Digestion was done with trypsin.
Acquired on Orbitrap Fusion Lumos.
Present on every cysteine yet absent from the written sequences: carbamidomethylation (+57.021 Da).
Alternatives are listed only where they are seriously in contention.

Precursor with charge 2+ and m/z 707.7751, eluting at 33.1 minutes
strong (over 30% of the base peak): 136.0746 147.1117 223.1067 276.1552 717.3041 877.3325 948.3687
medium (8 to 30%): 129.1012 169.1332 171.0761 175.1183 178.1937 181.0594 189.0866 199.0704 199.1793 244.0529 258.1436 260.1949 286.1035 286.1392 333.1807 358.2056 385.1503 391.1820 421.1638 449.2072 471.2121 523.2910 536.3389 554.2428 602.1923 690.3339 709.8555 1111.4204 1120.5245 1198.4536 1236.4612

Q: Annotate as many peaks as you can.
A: 147.1117 y1, 276.1552 y2, 391.1820 y3, 554.2428 y4, 717.3041 y5, 877.3325 y6, 948.3687 y7, 1111.4204 y8, 1198.4536 y9, 129.1012 y1-H2O, 258.1436 y2-H2O, 199.0704 b2-H2O, 286.1035 b3-H2O, 189.0866 a2, 136.0746 imm. Y

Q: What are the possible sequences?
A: ESSYACYYDEK
Confidence in the match: firm
Other possibilities: none found

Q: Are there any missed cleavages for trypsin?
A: None.

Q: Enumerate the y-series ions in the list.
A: y1, y2, y3, y4, y5, y6, y7, y8 and y9.